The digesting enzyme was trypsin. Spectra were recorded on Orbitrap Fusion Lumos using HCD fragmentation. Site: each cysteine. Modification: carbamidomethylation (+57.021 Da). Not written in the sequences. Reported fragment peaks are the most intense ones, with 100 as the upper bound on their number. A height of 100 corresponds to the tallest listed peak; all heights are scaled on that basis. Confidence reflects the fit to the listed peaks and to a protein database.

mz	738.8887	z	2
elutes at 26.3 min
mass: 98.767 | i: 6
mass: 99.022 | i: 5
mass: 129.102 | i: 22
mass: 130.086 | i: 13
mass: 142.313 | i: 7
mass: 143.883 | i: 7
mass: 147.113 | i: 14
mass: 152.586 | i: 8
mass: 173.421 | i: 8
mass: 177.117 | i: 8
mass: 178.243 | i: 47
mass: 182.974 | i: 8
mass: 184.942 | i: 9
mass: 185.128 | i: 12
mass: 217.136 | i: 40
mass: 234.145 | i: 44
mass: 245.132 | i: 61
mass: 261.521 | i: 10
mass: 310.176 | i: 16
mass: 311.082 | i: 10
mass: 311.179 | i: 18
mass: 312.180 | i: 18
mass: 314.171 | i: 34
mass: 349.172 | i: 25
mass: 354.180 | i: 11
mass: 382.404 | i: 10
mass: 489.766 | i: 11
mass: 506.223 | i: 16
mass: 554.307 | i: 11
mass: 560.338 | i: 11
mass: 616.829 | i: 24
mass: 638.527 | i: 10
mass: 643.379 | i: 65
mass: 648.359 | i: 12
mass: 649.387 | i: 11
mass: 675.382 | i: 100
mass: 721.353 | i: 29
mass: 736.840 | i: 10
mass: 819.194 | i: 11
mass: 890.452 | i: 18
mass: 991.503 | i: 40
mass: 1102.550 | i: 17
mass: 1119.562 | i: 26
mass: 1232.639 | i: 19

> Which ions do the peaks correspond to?
y1-18	129.102
y1-17	130.086
y1	147.113
a2	217.136
b2	245.132
y5	560.338
y11^2	616.829
y8	890.452
y9	991.503
b10	1102.550
y10	1119.562
y11	1232.639

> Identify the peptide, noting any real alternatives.
* MLLQTNTDGKVEK, probability 99%

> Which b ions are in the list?
b2 and b10.

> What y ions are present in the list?
y1, y5, y8, y9, y10 and y11.

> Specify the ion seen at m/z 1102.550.
At m/z 1102.550: b10, corresponding to the first 10 residues (MLLQTNTDGK), charge 1+.